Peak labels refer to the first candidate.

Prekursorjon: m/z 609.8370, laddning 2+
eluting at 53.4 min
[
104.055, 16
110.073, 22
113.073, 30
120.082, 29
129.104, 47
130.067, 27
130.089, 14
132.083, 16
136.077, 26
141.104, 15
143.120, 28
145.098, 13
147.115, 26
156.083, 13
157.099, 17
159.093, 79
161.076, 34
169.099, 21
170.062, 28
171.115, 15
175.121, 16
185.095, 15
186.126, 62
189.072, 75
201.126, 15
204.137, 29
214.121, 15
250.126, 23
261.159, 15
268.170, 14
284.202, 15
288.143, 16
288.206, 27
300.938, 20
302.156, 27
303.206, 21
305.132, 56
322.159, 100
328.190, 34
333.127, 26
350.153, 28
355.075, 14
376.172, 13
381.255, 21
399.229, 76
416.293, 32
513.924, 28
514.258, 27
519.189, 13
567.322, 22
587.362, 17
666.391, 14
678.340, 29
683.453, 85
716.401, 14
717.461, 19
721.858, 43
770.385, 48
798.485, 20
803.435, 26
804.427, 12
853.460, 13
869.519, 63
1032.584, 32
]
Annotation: 147.115 [y1], 204.137 [y2], 303.206 [y3], 416.293 [y4], 683.453 [y7], 798.485 [y8], 869.519 [y9], 1032.584 [y10], 350.153 [b2], 129.104 [y1-H2O], 130.089 [y1-NH3], 186.126 [y2-H2O], 322.159 [a2], 268.170 [int. PAV], 284.202 [int. AVL], 381.255 [int. PAVL], 136.077 [immonium Y], 159.093 [immonium W]
First choice: WYADPAVLVGK - firm
Mods: none; Theoretical neutral mass: 1217.6445 Da; Mass error: +12.3 ppm; Share of listed intensity explained: 39%; Bond coverage: 8 of 10; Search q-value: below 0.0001; Neutral mass: 1217.659 Da

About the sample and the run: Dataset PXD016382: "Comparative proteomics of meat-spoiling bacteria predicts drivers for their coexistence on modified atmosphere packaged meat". Digest: trypsin. Instrument: Q Exactive HF-X, HCD.